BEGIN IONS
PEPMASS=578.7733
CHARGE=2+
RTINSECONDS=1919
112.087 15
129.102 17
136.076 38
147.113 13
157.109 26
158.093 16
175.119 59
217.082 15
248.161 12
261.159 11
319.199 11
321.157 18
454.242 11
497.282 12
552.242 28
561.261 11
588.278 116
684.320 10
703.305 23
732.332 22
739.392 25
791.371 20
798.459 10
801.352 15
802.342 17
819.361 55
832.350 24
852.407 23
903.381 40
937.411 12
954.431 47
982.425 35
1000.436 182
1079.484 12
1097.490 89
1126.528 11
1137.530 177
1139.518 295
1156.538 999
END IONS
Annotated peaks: 1156.538: p; 1000.436: y8; 588.278: y4; 175.119: y1; 819.361: b7; 954.431: a8; 903.381: y7; 136.076: Y immonium; 982.425: b8; 552.242: b5-NH3; 157.109: y1-H2O; 832.350: y6; 703.305: y5; 732.332: b6; 791.371: a7; 321.157: y2-NH3; 802.342: b7-NH3; 158.093: y1-NH3; 801.352: b7-H2O; 112.087: R-NH3 immonium; 454.242: b4
Best candidate: RPAEDYSYR (99%)
Monoisotopic mass: 1155.5309 Da; Precursor mass error: +1.0 ppm; Share of listed intensity explained: 70%; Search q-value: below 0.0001; Order not shown by the fragments: none

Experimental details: Recorded for this sample: organism: Cuerna striata; material: spermatostyles (pooled from several males); extract: SDS-PAGE gel slice, in-gel tryptic digest; fraction: gel slice 4. The sample was digested using trypsin. Run on Orbitrap Fusion Lumos.